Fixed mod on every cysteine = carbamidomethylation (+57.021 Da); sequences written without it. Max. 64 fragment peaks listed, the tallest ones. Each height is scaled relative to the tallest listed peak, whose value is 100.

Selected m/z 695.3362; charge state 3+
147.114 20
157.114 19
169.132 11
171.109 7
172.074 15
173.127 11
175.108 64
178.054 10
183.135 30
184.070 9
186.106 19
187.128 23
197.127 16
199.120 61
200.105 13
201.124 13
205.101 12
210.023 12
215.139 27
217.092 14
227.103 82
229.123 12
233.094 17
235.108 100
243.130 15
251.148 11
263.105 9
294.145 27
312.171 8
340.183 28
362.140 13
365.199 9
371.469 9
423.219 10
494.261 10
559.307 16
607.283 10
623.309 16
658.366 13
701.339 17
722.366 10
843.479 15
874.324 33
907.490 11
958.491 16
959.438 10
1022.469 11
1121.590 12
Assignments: a2 = 235.108; y2 = 294.145; y1 = 147.114; y5 = 623.309; y5-CH4SO = 559.307; int. TME = 362.140; y10 = 1121.590; y8 = 907.490; y6 = 722.366; y4 = 494.261; b2 = 263.105
Best match: DFPELTMEVDGKVESIM[Oxidation]K
Certainty: 90%
Molecular formula: C90H146N20O32S2
Theoretical neutral mass: 2082.9853 Da
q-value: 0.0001
Protein match: V-type proton ATPase catalytic subunit A (Atp6v1a, P50516)
Taxon: Mus musculus
Measured neutral mass: 2082.987 Da
Residues whose order the peaks leave open: D1-F2, P3-E8, V9-D10, G11-K12, S15-I16

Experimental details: Sample source (organism): Mus musculus. Conditions of this sample: strain: C57BL/6J; material: brain extracellular vesicles. Digestion of the proteins employed trypsin. The spectra were recorded on Q Exactive HF.